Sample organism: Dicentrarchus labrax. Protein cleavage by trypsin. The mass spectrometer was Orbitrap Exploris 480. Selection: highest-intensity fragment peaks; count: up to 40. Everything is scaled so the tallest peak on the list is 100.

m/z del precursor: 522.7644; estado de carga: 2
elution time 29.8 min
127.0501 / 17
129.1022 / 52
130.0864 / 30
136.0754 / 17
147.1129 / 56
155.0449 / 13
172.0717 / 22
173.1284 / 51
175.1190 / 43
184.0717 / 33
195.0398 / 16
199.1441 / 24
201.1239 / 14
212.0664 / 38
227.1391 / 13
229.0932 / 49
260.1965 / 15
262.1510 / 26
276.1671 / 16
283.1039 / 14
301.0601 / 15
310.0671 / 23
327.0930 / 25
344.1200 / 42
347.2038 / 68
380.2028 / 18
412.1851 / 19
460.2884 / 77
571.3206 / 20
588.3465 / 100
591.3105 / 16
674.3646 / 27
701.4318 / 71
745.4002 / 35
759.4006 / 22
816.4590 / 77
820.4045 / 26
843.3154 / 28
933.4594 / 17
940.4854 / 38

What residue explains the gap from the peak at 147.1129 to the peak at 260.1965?
Peak-to-peak difference 113.0836; matches leucine or isoleucine (L/I), residue mass 113.0841.

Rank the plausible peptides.
GNQANNWIK
Match probability: 0.99

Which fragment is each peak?
147.1129 -> y1; 129.1022 -> y1-H2O; 745.4002 -> y6; 130.0864 -> y1-NH3; 674.3646 -> y5; 172.0717 -> b2; 260.1965 -> y2; 283.1039 -> b3-NH3; 155.0449 -> b2-NH3